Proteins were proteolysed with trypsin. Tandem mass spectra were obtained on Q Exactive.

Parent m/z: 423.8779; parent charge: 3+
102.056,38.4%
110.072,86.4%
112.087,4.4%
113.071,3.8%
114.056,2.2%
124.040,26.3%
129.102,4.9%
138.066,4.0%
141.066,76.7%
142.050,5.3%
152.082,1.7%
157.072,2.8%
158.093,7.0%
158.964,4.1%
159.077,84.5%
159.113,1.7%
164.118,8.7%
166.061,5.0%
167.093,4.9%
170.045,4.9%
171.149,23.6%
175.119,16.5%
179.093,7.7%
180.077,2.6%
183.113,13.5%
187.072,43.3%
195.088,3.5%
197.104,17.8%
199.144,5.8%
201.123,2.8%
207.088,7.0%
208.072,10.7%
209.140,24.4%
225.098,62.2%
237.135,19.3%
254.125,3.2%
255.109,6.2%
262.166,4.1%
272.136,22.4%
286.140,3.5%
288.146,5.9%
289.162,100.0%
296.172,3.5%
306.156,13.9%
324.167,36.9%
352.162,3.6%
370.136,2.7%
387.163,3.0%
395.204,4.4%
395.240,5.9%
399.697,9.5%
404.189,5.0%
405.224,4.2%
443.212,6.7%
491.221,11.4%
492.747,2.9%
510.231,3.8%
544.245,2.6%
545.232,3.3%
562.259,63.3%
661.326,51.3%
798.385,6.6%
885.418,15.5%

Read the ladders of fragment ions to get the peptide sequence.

Precursor m/z = 423.8779, charge = 3+, neutral mass = 1268.612 Da.

y series, reading in from the C-terminus, initial value water plus a proton (19.018):
y1 175.119: +156.101 = R
y2 289.162: +114.043 = N
y3 404.189: +115.027 = D
y4 491.221: +87.032 = S
y5 562.259: +71.038 = A
y6 661.326: +99.067 = V
y7 798.385: +137.059 = H
y8 885.418: +87.033 = S
Gap from the last y ion to MH+: 384.20 = an unresolved gap

b ions in order from the N-terminus, measured from a proton (1.007):
b? 187.072: +186.065 = possibly W, or A + D, or E + G (order not shown)
b? 286.140: +99.068 = V

From b 286.140, y 885.418 and the neutral mass: 99.07 = V

These singly charged ions give only part of the sequence: (186.065 Da)VVSHVASDNR.

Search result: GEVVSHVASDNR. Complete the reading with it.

GE weighs 186.064, for the gap of 186.065.
Peptide mass: 1268.611 Da (calculated).

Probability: 0.99
Explained peaks: 102.056 (E immonium); 110.072 (H immonium); 112.087 (R-NH3 immonium); 158.093 (y(1)-NH3); 159.077 (a(2)); 171.149 (internal VV-CO); 175.119 (y(1)); 187.072 (b(2)); 197.104 (internal SH-CO); 199.144 (internal VV); 207.088 (internal SH-H2O); 209.140 (internal HV-CO); 225.098 (internal SH); 237.135 (internal HV); 272.136 (y(2)-NH3); 286.140 (b(3)); 289.162 (y(2)); 306.156 (internal VSH-H2O); 324.167 (internal VSH); 387.163 (y(3)-NH3); 395.204 (internal SHVA); 399.697 (y(7)^2+); 404.189 (y(3)); 443.212 (y(8)^2+); 491.221 (y(4)); 492.747 (y(9)^2+); 544.245 (y(5)-H2O); 545.232 (y(5)-NH3); 562.259 (y(5)); 661.326 (y(6)); 798.385 (y(7)); 885.418 (y(8))